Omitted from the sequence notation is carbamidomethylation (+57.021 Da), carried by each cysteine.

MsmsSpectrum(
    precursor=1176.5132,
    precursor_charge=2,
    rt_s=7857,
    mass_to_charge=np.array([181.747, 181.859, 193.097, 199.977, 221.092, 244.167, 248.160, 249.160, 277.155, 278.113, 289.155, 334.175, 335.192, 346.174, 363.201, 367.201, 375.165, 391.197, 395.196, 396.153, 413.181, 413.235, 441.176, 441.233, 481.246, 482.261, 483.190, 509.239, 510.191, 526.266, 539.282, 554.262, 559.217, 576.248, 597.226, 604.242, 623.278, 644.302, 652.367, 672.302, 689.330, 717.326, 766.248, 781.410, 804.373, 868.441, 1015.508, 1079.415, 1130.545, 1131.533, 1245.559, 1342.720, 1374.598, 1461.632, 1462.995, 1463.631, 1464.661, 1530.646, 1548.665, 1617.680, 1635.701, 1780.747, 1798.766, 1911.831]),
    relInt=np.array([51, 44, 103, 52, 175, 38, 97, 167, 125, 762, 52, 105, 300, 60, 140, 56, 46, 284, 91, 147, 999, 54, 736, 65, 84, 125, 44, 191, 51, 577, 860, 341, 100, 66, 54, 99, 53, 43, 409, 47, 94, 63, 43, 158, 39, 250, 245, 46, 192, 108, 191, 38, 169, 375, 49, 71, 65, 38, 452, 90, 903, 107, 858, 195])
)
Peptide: YGGYIYSSSEDDFSEIGFSTK [0.99]
Modified residues: none
Error: +0.0 ppm
Matched intensity: 83%
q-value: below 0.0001
Protein's organism: Aquifex aeolicus
Peak annotations:
mz,ion
193.097,a2+
221.092,b2+
248.160,y2+
249.160,int YI-CO
277.155,int YI
278.113,b3+
334.175,int GYI
335.192,y3+
391.197,int GGYI
413.181,a4+
441.176,b4+
482.261,y4+
526.266,a5+
539.282,y5+
554.262,b5+
652.367,y6+
689.330,a6+
717.326,b6+
781.410,y7+
868.441,y8+
1015.508,y9+
1130.545,y10+
1245.559,y11+
1374.598,y12+
1461.632,y13+
1530.646,y14-H2O+
1548.665,y14+
1617.680,y15-H2O+
1635.701,y15+
1780.747,y16-H2O+
1798.766,y16+
1911.831,y17+

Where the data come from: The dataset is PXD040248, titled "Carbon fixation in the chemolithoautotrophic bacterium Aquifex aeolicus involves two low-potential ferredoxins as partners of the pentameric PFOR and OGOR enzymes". Sample: Aquifex aeolicus. The sample: strain: VF5; material: cells; medium: SME mineral medium with H2/CO2 and thiosulfate; time: late exponential phase; extract: soluble fraction. Digested with trypsin. Instrument: Q Exactive (fragmentation by HCD).